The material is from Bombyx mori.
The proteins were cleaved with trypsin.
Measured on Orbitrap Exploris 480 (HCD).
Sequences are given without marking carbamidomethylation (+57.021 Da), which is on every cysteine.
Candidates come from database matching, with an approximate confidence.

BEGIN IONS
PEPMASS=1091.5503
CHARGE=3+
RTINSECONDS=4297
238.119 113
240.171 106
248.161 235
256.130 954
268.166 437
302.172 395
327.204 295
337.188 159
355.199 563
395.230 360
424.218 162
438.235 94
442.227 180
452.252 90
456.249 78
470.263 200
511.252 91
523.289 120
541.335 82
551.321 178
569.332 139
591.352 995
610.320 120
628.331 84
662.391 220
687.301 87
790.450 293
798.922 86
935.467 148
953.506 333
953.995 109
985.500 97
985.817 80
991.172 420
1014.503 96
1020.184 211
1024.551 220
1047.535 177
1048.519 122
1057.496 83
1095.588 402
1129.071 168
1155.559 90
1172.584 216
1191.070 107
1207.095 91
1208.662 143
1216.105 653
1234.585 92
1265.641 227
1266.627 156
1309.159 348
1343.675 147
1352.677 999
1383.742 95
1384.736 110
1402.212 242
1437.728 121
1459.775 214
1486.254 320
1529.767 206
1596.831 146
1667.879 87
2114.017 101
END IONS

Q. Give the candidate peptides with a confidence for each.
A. TISPAVSSVSSYSTHTAHGGHIAAYGAAPVFTK
Assignment confidence: 99%
Other contenders: -

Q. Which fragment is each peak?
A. 238.119 -> int SPA-H2O | 248.161 -> y2 | 256.130 -> int SPA | 268.166 -> int PAV | 302.172 -> b3 | 355.199 -> int SPAV | 395.230 -> y3 | 452.252 -> b5-H2O | 470.263 -> b5 | 541.335 -> a6 | 551.321 -> b6-H2O | 569.332 -> b6 | 591.352 -> y5 | 662.391 -> y6 | 790.450 -> y8 | 798.922 -> y16²⁺ | 953.506 -> y9 | 991.172 -> y30³⁺ | 1020.184 -> y31³⁺ | 1024.551 -> y10 | 1047.535 -> y21²⁺ | 1095.588 -> y11 | 1129.071 -> y22²⁺ | 1172.584 -> y23²⁺ | 1207.095 -> y24-H2O²⁺ | 1208.662 -> y12 | 1216.105 -> y24²⁺ | 1265.641 -> y25²⁺ | 1266.627 -> b13 | 1309.159 -> y26²⁺ | 1343.675 -> y27-H2O²⁺ | 1352.677 -> y27²⁺ | 1384.736 -> y14-H2O | 1402.212 -> y28²⁺ | 1437.728 -> y29²⁺ | 1459.775 -> y15 | 1486.254 -> y30²⁺ | 1529.767 -> y31²⁺ | 1596.831 -> y16 | 1667.879 -> y17